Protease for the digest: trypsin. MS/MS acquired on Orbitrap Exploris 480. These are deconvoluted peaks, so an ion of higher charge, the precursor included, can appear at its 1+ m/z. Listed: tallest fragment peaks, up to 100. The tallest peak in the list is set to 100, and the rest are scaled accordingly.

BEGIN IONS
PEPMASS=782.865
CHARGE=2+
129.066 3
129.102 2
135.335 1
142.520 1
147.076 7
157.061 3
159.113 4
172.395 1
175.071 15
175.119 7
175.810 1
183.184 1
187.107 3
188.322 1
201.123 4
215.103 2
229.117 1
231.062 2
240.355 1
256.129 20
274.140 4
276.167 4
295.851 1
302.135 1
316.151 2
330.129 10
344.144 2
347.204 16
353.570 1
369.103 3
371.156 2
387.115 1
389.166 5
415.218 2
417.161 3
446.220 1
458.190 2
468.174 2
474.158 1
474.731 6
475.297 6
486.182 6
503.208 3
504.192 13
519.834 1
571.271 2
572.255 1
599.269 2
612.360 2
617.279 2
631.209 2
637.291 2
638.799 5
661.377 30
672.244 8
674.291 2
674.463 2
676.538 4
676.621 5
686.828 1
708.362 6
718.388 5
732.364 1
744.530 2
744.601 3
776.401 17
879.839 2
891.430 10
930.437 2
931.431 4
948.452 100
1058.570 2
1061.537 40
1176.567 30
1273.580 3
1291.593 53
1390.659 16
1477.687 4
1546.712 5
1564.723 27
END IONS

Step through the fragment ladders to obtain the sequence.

With m/z 782.865 and charge 2+, the precursor has a neutral mass of 1563.715 Da.

y ions in order from the C-terminus, measured from water plus a proton (19.018):
y1 175.119: +156.101 = R
y2 276.167: +101.048 = T
y3 347.204: +71.037 = A
y4 475.297: +128.093 = K
y5 661.377: +186.080 = W
y6 776.401: +115.024 = D
y7 891.430: +115.029 = D
y8 948.452: +57.022 = G
y9 1061.537: +113.085 = L/I
y10 1176.567: +115.030 = D
y11 1291.593: +115.026 = possibly D
y12 1390.659: +99.066 = V
y13 1477.687: +87.028 = S
Gap between the last y ion and the whole peptide (MH+): 87.04 = S

The b ladder begins at 1.007 (a proton) and is read from the N-terminus:
b2 175.071: +174.064 = tentatively A + C, or S + S, order unknown
b3 274.140: +99.069 = V
b4 389.166: +115.026 = possibly D
b5 504.192: +115.026 = D
b6 617.279: +113.087 = L/I
b7 674.291: +57.012 = G

So far the sequence reads SSV[115.026 Da]DLGDDWKATR, with masses in place of the unread parts. Leu and Ile weigh the same, so both are written L.

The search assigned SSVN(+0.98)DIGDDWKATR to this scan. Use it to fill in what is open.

115.026 Da is N(+0.98), whose residues add up to 115.027.
Calculated mass 1563.717 Da; observed 1563.715 Da.

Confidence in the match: confident
Assigned peaks:
- a2, 147.08
- b2-H2O, 157.06
- SV-CO internal, 159.11
- b2, 175.07
- y1, 175.12
- SV internal, 187.11
- DI-CO internal, 201.12
- VN(+0.98) internal, 215.10
- DI internal, 229.12
- N(+0.98)D internal, 231.06
- b3-H2O, 256.13
- b3, 274.14
- y2, 276.17
- SVN(+0.98) internal, 302.14
- VN(+0.98)D internal, 330.13
- N(+0.98)DI internal, 344.14
- y3, 347.20
- b4-H2O, 371.16
- b4, 389.17
- SVN(+0.98)D internal, 417.16
- y7²⁺, 446.22
- GDDW internal, 474.16
- y8²⁺, 474.73
- y4, 475.30
- b5-H2O, 486.18
- b5, 504.19
- b6-H2O, 599.27
- b6, 617.28
- y11-H2O²⁺, 637.29
- y5, 661.38
- b7, 674.29
- y12-H2O²⁺, 686.83
- y6, 776.40
- y7, 891.43
- y8-H2O, 930.44
- y8-NH3, 931.43
- y8, 948.45
- y9, 1061.54
- y10, 1176.57
- y11-H2O, 1273.58
- y11, 1291.59
- y12, 1390.66
- y13, 1477.69
- parent, 1564.72